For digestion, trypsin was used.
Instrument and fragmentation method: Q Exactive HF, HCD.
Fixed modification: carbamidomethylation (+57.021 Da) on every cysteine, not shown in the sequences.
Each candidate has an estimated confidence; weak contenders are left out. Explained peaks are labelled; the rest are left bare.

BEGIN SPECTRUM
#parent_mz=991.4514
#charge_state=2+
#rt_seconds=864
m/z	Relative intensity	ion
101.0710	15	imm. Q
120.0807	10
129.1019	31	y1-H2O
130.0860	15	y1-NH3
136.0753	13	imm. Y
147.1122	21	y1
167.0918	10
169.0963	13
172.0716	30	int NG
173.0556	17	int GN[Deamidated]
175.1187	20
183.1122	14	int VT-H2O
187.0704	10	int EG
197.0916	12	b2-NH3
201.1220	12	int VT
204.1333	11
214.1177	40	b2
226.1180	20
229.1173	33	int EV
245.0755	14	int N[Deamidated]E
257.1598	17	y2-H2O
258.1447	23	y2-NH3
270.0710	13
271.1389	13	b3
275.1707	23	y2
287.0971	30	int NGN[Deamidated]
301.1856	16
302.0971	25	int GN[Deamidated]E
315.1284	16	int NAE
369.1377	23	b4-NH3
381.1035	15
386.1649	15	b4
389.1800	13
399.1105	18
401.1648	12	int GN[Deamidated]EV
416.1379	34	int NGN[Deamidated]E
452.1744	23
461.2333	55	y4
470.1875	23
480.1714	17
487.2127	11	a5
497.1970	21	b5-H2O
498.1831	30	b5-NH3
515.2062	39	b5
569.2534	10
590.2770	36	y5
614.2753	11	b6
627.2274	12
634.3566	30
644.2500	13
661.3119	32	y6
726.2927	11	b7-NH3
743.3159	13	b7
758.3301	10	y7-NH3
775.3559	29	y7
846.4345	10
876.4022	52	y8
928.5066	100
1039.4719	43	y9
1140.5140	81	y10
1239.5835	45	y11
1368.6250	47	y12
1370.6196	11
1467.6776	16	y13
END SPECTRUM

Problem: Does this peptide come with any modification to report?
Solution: Yes. Reportable: deamidation on N4.

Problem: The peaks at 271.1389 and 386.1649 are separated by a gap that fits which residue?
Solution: Measured gap 115.0260 versus residue mass 115.0269: a match to asparagine (N) with deamidation.

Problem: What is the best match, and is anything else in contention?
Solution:
1. VNGN[Deamidated]EVEVTYTNAEGEQK (95%)

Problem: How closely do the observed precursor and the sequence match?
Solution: The theoretical value, m/z 991.4529, yields a relative error of -1.5 ppm.